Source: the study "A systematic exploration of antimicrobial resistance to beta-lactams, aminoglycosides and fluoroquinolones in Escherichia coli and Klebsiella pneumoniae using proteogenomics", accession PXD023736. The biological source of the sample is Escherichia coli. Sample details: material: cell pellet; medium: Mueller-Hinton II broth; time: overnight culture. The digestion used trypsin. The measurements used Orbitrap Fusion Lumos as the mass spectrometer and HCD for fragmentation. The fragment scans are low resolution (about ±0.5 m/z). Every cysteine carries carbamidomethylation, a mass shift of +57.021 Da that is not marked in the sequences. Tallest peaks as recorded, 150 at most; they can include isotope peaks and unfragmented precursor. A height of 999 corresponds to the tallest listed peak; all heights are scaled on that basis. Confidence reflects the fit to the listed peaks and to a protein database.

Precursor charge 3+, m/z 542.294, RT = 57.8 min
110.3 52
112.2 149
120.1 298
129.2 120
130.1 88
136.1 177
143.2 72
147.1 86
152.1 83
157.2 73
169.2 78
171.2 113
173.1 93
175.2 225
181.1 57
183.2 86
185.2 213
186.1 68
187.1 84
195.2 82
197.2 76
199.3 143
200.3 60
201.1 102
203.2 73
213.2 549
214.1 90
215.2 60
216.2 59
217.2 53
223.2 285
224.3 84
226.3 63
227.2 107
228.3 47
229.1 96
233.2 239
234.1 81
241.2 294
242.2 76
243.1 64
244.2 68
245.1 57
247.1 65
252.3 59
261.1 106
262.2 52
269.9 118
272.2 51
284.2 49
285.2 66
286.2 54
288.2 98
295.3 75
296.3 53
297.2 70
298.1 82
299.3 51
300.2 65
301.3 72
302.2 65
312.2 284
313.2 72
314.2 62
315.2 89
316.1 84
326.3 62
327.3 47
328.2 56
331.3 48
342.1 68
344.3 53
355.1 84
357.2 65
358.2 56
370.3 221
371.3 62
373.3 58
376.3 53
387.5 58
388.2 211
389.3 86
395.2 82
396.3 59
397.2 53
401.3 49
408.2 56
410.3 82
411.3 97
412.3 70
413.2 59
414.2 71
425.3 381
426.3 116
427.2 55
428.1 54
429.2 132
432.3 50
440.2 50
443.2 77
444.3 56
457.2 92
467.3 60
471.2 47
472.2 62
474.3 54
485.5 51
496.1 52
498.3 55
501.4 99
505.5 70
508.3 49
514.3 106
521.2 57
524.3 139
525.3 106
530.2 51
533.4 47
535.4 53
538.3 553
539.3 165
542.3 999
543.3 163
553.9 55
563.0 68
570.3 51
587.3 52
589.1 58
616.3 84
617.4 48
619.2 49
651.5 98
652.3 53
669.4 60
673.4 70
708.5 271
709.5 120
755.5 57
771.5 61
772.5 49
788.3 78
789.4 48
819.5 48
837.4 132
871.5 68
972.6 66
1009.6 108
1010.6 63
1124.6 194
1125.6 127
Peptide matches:
1) (+26)-ITFIDGDEGILLHR - 90%
PTMs: an acetaldehyde adduct on the N-terminus
Theoretical neutral mass: 1623.8621 Da
Bonds covered: 12 of 13
Protein match: Citrate synthase (gltA, P0ABH7)
Residues: 57-70
Organism: Escherichia coli
Neutral mass: 1623.860 Da
Order not fixed by the main ion series: I1-T2
Identified fragments: 538.3 y4; 213.2 a2; 425.3 y3; 120.1 imm(F); 241.2 b2; 223.2 b2-H2O; 312.2 y2; 708.5 y6; 175.2 y1; 370.3 b3-H2O; 388.2 b3; 1124.6 y10; 539.3 y4 iso1; 112.2 a1; 837.4 y7; 1125.6 y10 iso1; 709.5 y6 iso1; 426.3 y3 iso1; 1009.6 y9; 501.4 b4; 651.5 y5; 616.3 b5; 673.4 b6; 505.5 y9++; 563.0 y10++; 1010.6 y9 iso1; 371.3 b3-H2O iso1; 652.3 y5 iso1